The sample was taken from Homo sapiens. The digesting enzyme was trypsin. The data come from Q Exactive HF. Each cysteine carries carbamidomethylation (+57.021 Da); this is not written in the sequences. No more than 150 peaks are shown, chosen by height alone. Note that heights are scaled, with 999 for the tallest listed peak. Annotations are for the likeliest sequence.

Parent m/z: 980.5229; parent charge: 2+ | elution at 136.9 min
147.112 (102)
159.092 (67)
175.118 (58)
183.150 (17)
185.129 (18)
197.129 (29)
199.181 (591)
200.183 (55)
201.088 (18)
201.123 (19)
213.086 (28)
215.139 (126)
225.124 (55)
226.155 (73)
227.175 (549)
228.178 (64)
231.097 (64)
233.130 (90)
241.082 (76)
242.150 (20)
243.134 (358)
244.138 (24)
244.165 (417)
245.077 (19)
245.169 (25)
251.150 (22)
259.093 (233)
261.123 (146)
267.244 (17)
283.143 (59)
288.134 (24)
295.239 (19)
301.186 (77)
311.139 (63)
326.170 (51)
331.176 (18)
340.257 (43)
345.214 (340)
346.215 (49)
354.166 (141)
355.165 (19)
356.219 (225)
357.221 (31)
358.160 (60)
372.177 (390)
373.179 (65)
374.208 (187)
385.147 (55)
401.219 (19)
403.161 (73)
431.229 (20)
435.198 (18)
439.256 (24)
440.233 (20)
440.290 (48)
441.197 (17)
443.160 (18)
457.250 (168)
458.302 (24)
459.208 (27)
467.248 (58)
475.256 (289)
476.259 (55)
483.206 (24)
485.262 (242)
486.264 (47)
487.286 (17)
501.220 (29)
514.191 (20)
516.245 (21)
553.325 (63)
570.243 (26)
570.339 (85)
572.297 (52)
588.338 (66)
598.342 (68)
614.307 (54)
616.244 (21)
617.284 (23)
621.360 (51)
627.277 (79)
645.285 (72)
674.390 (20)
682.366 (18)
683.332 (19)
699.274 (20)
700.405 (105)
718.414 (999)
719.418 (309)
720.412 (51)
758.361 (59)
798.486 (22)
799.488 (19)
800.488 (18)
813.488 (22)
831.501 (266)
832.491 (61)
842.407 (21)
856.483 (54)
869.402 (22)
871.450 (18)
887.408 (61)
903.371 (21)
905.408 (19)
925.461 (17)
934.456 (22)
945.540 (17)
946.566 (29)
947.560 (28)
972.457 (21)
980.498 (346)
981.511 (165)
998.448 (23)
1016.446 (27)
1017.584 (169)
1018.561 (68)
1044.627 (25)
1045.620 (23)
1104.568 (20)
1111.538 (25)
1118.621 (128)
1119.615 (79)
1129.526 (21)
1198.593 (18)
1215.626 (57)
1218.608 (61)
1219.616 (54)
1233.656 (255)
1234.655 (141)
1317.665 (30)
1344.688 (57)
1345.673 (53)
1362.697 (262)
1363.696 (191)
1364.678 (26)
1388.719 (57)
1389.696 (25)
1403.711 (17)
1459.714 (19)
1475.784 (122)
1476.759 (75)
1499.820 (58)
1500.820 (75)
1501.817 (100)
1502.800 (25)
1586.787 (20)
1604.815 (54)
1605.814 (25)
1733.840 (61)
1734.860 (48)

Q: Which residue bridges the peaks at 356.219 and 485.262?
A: Difference 129.043, in line with glutamate (E) (residue mass 129.043).

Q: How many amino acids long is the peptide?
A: 16 residues in total.

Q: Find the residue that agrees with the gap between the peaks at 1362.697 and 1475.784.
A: The spacing comes out at 113.087. That corresponds to leucine or isoleucine (L/I), residue mass 113.084.

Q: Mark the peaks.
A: 147.11 y1, 159.09 immonium W, 197.13 LT-H2O internal, 199.18 a2, 200.18 a2+i, 215.14 LT internal, 225.12 LE-H2O internal, 226.16 y2-H2O, 227.18 b2, 228.18 b2+i, 231.10 EE-CO internal, 233.13 PY-CO internal, 241.08 EE-H2O internal, 243.13 LE internal, 244.14 LE internal+i, 244.17 y2, 245.08 ED internal, 245.17 y2+i, 259.09 EE internal, 261.12 PY internal, 288.13 TW internal, 345.21 y3, 346.22 y3+i, 354.17 LEE-H2O internal, 356.22 b3, 357.22 b3+i, 358.16 LED internal, 372.18 LEE internal, 373.18 LEE internal+i, 374.21 LPY internal, 401.22 TWL internal, 403.16 DTW internal, 440.29 y4-H2O, 458.30 y4, 459.21 LEDT internal, 467.25 b4-H2O, 475.26 PYLT internal, 476.26 PYLT internal+i, 485.26 b4, 486.26 b4+i, 501.22 EELE internal, 516.25 DTWL internal, 598.34 b5, 621.36 y5, 700.41 y6-H2O, 718.41 y6, 719.42 y6+i, 813.49 y7-H2O, 831.50 y7, 842.41 b7, 925.46 b8-H2O, 1017.58 y8, 1111.54 b9-H2O, 1118.62 y9, 1119.62 y9+i, 1129.53 b9, 1215.63 y10-H2O, 1233.66 y10, 1234.66 y10+i, 1344.69 y11-H2O, 1345.67 y11-NH3, 1362.70 y11, 1363.70 y11+i, 1475.78 y12, 1586.79 y13-H2O, 1604.82 y13, 1605.81 y13+i, 1733.84 y14

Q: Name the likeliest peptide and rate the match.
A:
1. LLEELEDTWLPYLTPK - 0.99

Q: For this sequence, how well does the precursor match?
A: Compared with the calculated m/z (980.5193), the error amounts to +3.6 ppm.

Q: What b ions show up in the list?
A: b2, b3, b4, b5, b7 and b9.

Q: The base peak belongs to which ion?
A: What appears at m/z 718.414 is y6, namely the last 6 residues (PYLTPK), charge 1+.